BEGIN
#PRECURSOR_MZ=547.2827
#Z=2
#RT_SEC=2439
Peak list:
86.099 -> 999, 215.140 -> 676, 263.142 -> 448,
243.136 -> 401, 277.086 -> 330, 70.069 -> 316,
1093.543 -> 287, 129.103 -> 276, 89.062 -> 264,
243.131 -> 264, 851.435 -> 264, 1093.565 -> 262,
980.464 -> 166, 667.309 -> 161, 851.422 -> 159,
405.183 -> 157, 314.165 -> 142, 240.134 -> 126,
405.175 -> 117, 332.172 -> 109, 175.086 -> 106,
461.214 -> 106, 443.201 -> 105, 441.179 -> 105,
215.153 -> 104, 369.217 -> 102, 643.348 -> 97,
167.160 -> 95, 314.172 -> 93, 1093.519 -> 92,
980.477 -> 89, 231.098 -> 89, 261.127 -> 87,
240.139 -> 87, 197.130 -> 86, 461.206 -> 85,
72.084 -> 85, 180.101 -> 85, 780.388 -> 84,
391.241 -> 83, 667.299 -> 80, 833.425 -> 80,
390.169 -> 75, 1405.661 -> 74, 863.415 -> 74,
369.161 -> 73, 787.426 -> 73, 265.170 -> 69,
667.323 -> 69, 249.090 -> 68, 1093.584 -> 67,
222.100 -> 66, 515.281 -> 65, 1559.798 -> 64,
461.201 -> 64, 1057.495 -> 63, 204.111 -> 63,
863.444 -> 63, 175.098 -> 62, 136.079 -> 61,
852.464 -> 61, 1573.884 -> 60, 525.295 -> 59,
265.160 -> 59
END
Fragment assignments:
  263.142 y2 +PF
  391.241 y3 +K
  667.309 y5 +M[Oxidation]E
  780.388 y6 +L
  851.435 y7 +A
  980.477 y8 +E
  243.136 b2 +IE
  314.172 b3 +A
  833.425 y7-H2O
  215.140 a2
  1093.565 parent
  390.169 internal LM[Oxidation]E
  405.183 internal M[Oxidation]EK
  461.206 internal EALM[Oxidation]
  86.099 imm(L/I)
Possible identities: {"IEALM[Oxidation]EKPF": "98%"}
Mods: oxidation on M5
Mass error: -1.5 ppm
Share of listed intensity explained: 42%
Bonds covered: 6 of 8
Taxon: Homo sapiens
Stretches of unproven order: M5-E6, P8-F9

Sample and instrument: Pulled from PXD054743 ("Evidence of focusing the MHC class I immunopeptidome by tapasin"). Taxon: Homo sapiens. Experimental condition: strain: LCL 721.220; material: B-lymphoblast cell line; genotype: HLA-B*44:02 with tapasin; extract: MHC class I immunoaffinity purified peptides, acid eluted; fraction: 1. Take into account that no protease digestion was applied to these peptides. Run on TripleTOF 5600.